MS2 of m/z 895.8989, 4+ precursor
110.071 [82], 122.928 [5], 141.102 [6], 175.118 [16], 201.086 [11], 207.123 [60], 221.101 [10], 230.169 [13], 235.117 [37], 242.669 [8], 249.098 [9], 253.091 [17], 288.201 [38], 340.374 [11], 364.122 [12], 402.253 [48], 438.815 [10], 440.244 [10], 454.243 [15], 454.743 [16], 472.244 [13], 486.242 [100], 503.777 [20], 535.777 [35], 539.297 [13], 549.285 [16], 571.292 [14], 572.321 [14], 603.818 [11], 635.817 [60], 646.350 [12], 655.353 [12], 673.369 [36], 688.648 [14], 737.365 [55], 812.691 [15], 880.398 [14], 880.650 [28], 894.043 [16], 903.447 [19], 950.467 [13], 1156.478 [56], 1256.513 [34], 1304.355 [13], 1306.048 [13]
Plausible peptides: {"[TMT6plex]-TAM[Oxidation]STPHVAEPAENEHDEQDENGAEASAELR": "high"}
Error: -5.4 ppm
What each peak is: b7^2+ = 486.242, imm(H) = 110.071, b10^2+ = 635.817, int. PH-28 = 207.123, b5 = 737.365, b2 = 402.253, y2 = 288.201, int. PH = 235.117, b5-64 = 673.369, b8^2+ = 535.777, y9 = 903.447, int. HD = 253.091, y1 = 175.118, b3 = 549.285, b9^2+ = 571.292, b4-64 = 572.321, whole tag = 230.169, y6 = 646.350, int. AE = 201.086

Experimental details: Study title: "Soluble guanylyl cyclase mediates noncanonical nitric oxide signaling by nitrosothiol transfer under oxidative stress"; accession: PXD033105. Species listed for the study: Mus musculus and Rattus norvegicus. The digesting enzyme was trypsin. The instrument in this experiment was Q Exactive HF.